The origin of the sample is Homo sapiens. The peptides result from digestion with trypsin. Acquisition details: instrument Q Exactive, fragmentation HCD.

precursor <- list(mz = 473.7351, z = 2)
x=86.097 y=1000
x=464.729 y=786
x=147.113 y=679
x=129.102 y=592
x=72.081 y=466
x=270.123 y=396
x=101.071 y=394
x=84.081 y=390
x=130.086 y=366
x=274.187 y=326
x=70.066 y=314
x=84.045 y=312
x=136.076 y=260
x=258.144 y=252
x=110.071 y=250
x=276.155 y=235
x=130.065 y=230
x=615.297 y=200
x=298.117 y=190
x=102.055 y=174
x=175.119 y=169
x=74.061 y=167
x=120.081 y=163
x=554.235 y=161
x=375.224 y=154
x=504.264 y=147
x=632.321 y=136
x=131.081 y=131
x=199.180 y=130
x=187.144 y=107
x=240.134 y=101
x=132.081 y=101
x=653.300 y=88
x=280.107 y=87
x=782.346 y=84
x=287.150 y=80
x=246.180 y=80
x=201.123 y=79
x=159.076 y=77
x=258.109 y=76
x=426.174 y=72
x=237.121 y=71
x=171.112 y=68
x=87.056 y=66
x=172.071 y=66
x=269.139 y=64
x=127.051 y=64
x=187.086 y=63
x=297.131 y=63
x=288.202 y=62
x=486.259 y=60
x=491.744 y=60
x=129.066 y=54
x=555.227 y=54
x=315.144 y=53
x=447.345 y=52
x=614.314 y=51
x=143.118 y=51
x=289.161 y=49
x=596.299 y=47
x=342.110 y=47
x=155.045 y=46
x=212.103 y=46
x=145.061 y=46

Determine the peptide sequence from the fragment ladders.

Precursor (2+) at m/z 473.7351: neutral mass 945.456 Da.

y series, C-terminal residue first, counted from water plus a proton (19.018):
y1 147.113: +128.095 = K
y2 276.155: +129.042 = E
y3 375.224: +99.069 = V
y4 504.264: +129.040 = E
y5 632.321: +128.057 = Q
From the final y ion to the whole peptide (MH+): 314.14 = a gap (could be Q + W, in either order)

Putting the steps together: <gap 314.14>QEVEK. This is not a full sequence.

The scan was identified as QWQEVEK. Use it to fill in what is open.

314.14 = QW (calculated 314.138)
Calculated mass 945.456 Da; observed 945.456 Da.

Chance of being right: 99%
Interpreted peaks: immonium V (72.081); immonium E-H2O (84.045); immonium K-NH3 (84.081); a_1 (101.071); immonium E (102.055); y_1-H2O (129.102); y_1-NH3 (130.086); y_1 (147.113); int. QE (258.109); y_2-H2O (258.144); y_2 (276.155); a_2 (287.150); b_2-H2O (297.131); b_2-NH3 (298.117); b_2 (315.144); y_3 (375.224); b_3-NH3 (426.174); precursor-H2O++ (464.729); y_4-H2O (486.259); y_4 (504.264); b_4-H2O (554.235); y_5-H2O (614.314); y_5-NH3 (615.297); y_5 (632.321); b_5-H2O (653.300); b_6-H2O (782.346)